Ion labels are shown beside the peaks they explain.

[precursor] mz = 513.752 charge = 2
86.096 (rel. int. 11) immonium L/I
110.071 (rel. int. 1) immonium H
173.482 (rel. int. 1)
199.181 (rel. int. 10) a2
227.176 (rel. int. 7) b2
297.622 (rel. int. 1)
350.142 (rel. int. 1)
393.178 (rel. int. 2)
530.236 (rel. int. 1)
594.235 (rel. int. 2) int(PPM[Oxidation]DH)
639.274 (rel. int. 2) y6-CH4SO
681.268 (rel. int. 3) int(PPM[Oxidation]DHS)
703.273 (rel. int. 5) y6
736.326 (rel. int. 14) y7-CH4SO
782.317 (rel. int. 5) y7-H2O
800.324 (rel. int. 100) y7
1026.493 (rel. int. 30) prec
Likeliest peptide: ILPPM[Oxidation]DHST
Estimated confidence: 0.90
PTMs: oxidation on M5; Organism: Homo sapiens; Observed mass: 1025.489 Da; Residues whose order the peaks leave open: P4-T9

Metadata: Sample source (organism): Homo sapiens. Experimental condition: run type: fraction series; strain: SK-N-MC expressing HLA-A*02:01; material: cells; health: Ewing sarcoma; treatment: untreated; extract: HLA class I peptides (bb7.2 immunoprecipitation); fraction: 4. The experiment did not involve protease digestion of the sample. Acquisition instrument: Orbitrap Fusion.